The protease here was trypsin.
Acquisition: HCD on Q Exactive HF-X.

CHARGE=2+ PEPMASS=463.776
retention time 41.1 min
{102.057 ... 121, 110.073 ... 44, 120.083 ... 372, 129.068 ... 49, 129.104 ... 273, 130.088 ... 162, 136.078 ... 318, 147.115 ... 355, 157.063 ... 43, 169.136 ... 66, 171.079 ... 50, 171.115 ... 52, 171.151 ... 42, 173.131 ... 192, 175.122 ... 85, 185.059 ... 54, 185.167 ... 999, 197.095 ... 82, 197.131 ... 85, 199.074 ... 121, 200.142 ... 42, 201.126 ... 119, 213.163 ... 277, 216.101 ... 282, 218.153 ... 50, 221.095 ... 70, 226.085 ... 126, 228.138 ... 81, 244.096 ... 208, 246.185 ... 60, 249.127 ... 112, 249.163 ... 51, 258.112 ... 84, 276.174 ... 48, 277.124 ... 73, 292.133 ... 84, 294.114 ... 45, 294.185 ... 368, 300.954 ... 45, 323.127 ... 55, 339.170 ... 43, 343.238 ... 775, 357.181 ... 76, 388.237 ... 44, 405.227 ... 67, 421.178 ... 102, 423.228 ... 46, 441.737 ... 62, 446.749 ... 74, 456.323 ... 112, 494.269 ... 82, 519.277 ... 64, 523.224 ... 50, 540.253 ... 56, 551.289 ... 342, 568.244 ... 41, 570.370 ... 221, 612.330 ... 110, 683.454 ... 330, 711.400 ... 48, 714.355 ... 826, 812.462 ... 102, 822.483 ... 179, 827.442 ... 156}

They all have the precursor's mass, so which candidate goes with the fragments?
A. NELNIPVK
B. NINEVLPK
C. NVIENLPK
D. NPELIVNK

A

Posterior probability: 99%
Assignments:
- immonium E, 102.057
- y1-H2O, 129.104
- y1-NH3, 130.088
- y1, 147.115
- a2, 216.101
- b2-H2O, 226.085
- b2, 244.096
- y2, 246.185
- b3-H2O, 339.170
- y3, 343.238
- b3, 357.181
- y4, 456.323
- y5, 570.370
- y6, 683.454
Likely co-fragmented peptide: VLYGAEFK, charge 2, m/z 463.76; its peaks: b2 213.163, y2 294.185, y3 423.228, y4 494.269, y5 551.289, y6 714.355, y7 827.442